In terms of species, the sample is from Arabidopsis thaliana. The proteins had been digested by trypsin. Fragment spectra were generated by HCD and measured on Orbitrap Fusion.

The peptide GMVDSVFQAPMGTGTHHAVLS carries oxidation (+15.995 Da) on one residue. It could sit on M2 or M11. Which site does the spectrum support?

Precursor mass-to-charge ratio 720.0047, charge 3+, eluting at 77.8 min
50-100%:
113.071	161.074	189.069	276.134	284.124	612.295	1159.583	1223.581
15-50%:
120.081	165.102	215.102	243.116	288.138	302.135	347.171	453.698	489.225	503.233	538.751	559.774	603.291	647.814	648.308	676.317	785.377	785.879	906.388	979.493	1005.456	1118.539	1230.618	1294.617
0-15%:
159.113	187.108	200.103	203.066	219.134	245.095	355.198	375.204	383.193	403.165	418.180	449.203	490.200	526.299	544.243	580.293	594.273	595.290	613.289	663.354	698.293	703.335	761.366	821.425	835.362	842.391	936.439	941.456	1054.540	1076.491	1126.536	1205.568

M11 accounts for b(2) at 189.069, y(12)²⁺ at 612.295 and y(12) at 1223.581, which M2 cannot do. M11 carries the modification: GMVDSVFQAPM[Oxidation]GTGTHHAVLS.

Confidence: very high
Assignments: 120.081 immonium F; 161.074 a(2); 189.069 b(2); 219.134 y(2); 284.124 internal VDS-H2O; 288.138 b(3); 302.135 internal VDS; 347.171 internal FQA; 375.204 internal VFQ; 403.165 b(4); 449.203 internal DSVF; 490.200 b(5); 526.299 y(5); 580.293 y(12)-CH4SO²⁺; 603.291 y(12)-H2O²⁺; 612.295 y(12)²⁺; 647.814 y(13)²⁺; 663.354 y(6); 703.335 y(14)-NH3²⁺; 785.377 y(15)²⁺; 785.879 y(15)²⁺ iso1; 821.425 y(8); 979.493 y(10); 1126.536 y(11); 1159.583 y(12)-CH4SO; 1205.568 y(12)-H2O; 1223.581 y(12); 1230.618 y(13)-CH4SO; 1294.617 y(13)